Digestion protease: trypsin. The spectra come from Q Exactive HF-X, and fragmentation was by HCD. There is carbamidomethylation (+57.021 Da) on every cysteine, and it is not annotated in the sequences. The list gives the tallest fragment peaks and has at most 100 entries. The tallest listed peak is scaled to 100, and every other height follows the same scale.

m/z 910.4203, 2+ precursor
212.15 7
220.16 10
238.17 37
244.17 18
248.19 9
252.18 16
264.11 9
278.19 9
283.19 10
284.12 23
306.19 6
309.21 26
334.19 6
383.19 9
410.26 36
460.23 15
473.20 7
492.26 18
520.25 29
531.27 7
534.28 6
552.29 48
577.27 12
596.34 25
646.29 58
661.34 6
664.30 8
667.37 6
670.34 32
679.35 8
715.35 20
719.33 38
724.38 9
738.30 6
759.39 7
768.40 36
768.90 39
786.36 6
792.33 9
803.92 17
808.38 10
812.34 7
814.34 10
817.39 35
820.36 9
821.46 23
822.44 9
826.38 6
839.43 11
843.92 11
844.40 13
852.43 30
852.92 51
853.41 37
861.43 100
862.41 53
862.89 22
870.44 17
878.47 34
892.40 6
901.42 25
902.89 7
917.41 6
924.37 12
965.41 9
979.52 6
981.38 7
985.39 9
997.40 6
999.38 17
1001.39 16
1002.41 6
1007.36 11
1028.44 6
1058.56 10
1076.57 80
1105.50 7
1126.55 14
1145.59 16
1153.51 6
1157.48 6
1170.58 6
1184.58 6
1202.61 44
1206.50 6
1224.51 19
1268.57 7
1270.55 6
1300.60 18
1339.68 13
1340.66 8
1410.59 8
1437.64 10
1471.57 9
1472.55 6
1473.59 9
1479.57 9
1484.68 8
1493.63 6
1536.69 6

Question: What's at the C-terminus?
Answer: The residue is lysine (K).

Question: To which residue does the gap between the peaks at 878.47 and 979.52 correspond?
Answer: With a residue mass of 101.05, threonine (T) matches the gap of 101.05.

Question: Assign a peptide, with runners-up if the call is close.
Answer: DAPVHGS(ph)PTGPGAWTASK(+4) (confident, 99%)

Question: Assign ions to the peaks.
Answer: 220.16 (y2-18); 238.17 (y2); 284.12 (b3); 309.21 (y3); 334.19 (PVH internal); 383.19 (b4); 410.26 (y4); 492.26 (a5); 520.25 (b5); 577.27 (b6); 596.34 (y5); 646.29 (b7-98); 667.37 (y6); 670.34 (y14-98(2+)); 719.33 (y14(2+)); 768.40 (y16-98(2+)); 768.90 (y16-98(2+) M+1); 786.36 (b17-98(2+)); 803.92 (y17-98(2+)); 808.38 (y16-18(2+)); 817.39 (y16(2+)); 844.40 (b9-98); 861.43 (p-98(2+)); 878.47 (y9); 901.42 (p-18(2+)); 979.52 (y10); 981.38 (b10-18); 1058.56 (y11-18); 1076.57 (y11); 1145.59 (y12-98); 1202.61 (y13-98); 1206.50 (b13-18); 1224.51 (b13); 1300.60 (y13); 1339.68 (y14-98); 1410.59 (b14); 1437.64 (y14); 1484.68 (b16-98); 1493.63 (b15-18)

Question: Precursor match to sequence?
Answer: Taking 910.4193 as the calculated m/z, the error equals +1.1 ppm.

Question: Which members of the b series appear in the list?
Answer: b3, b4, b5, b6, b13 and b14.